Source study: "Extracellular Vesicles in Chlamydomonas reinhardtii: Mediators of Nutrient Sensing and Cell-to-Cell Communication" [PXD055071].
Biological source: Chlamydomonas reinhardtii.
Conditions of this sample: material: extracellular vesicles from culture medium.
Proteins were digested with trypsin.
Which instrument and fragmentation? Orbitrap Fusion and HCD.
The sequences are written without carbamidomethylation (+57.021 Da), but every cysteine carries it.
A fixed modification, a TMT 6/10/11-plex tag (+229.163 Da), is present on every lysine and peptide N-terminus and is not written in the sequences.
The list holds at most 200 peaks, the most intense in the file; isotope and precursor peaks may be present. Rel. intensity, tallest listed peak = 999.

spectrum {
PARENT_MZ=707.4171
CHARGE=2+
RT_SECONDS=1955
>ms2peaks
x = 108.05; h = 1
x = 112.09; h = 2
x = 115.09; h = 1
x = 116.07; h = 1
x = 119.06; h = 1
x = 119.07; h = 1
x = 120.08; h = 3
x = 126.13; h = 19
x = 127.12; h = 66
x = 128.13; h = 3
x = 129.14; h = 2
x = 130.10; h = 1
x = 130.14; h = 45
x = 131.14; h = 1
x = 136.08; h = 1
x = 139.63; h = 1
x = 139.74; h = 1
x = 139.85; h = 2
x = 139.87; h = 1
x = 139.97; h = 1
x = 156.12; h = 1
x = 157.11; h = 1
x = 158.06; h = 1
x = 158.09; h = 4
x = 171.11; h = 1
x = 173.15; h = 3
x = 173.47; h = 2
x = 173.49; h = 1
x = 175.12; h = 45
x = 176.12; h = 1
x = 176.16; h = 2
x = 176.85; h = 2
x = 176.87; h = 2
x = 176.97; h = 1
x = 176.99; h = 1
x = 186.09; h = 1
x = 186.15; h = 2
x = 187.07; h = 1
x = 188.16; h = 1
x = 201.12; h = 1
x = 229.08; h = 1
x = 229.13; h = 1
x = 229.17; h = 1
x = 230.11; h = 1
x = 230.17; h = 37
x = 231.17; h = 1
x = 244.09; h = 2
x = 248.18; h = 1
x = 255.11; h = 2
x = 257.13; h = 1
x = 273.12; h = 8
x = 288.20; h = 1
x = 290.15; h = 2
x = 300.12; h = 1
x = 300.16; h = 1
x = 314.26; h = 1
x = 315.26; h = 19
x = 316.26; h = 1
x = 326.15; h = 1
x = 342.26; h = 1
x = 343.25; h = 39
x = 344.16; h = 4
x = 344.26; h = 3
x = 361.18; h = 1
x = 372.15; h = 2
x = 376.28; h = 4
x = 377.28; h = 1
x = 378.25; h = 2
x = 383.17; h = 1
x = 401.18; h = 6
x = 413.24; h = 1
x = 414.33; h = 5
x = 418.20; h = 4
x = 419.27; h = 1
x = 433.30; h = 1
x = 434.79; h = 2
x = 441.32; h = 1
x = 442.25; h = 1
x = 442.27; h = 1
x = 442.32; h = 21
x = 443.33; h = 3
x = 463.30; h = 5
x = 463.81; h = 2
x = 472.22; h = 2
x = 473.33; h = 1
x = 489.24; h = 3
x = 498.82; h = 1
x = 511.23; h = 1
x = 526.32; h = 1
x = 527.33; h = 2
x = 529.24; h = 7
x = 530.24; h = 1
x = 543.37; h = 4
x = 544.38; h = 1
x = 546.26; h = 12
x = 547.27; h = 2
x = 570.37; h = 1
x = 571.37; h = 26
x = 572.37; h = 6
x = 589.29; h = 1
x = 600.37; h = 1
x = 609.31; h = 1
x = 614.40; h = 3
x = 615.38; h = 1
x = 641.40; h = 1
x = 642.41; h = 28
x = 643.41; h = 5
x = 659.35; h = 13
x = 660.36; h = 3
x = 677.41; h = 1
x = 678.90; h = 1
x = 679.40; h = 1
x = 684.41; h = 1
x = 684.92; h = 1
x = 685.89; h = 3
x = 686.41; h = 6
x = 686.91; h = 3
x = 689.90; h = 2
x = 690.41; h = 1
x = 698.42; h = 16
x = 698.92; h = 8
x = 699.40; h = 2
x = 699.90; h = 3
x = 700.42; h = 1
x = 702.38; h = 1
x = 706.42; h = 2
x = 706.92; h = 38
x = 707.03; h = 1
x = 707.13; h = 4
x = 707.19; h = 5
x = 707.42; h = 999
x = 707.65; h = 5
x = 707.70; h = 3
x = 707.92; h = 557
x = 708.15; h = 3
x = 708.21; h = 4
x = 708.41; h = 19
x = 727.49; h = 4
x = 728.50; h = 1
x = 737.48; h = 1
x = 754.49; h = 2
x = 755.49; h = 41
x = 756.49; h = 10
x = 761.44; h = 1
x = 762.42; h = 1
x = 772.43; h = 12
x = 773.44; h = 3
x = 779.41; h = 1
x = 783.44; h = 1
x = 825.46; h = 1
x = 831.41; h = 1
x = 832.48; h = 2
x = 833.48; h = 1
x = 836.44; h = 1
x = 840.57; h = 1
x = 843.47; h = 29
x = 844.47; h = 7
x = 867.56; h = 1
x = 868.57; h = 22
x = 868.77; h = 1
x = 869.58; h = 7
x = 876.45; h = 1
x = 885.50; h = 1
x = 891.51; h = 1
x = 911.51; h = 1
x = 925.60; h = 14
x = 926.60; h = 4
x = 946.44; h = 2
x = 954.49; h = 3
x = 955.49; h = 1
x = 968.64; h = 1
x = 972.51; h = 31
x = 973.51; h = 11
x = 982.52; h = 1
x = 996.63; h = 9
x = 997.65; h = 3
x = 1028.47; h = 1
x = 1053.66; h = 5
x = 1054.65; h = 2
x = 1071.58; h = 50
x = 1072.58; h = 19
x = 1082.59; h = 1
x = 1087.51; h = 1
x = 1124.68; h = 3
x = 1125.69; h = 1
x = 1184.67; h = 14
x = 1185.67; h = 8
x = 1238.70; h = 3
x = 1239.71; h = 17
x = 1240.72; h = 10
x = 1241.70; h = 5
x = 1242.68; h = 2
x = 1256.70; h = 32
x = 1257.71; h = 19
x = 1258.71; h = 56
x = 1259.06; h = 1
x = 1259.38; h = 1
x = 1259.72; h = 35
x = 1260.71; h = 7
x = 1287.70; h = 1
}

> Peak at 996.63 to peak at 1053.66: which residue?
The gap comes to 57.03. The residue that fits is glycine (G), residue mass 57.02.

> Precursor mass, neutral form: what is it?
1412.820 Da. Working: subtract the proton mass 1.00728 from the m/z, then multiply by 2.

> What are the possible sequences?
1. LVEALLGAGADR | 0.99

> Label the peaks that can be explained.
112.09 immonium R-NH3, 126.13 reporter ion, 127.12 reporter ion, 128.13 reporter ion, 129.14 reporter ion, 130.14 reporter ion, 131.14 reporter ion, 157.11 y1-H2O, 158.09 y1-NH3, 171.11 int LG, 175.12 y1, 176.12 y1 isotope, 186.09 int GAG, 187.07 int AD, 230.17 cleaved tag, 231.17 cleaved tag isotope, 244.09 int GAD, 257.13 int GAGA, 273.12 y2-NH3, 290.15 y2, 300.16 int VEA, 315.26 a1, 316.26 a1 isotope, 343.25 b1, 344.16 y3-NH3, 344.26 b1 isotope, 361.18 y3, 401.18 y4-NH3, 413.24 int VEAL, 414.33 a2, 418.20 y4, 442.32 b2, 443.33 b2 isotope, 472.22 y5-NH3, 489.24 y5, 529.24 y6-NH3, 530.24 y6-NH3 isotope, 543.37 a3, 546.26 y6, 547.27 y6 isotope, 571.37 b3, 572.37 b3 isotope, 642.41 b4, 643.41 b4 isotope, 659.35 y7, 698.42 parent-H2O++, 698.92 parent-H2O++ isotope, 707.42 parent++, 707.92 parent++ isotope, 708.41 parent++ 2nd isotope, 727.49 a5, 728.50 a5 isotope, 737.48 b5-H2O, 755.49 b5, 756.49 b5 isotope, 772.43 y8, 773.44 y8 isotope, 825.46 y9-H2O, 843.47 y9, 844.47 y9 isotope, 868.57 b6, 869.58 b6 isotope, 925.60 b7, 926.60 b7 isotope, 968.64 a8, 972.51 y10, 973.51 y10 isotope, 996.63 b8, 1053.66 b9, 1071.58 y11, 1072.58 y11 isotope, 1124.68 b10, 1125.69 b10 isotope, 1239.71 b11, 1240.72 b11 isotope

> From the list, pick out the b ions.
b1, b2, b3, b4, b5, b6, b7, b8, b9, b10 and b11.

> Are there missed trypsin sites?
The peptide contains none.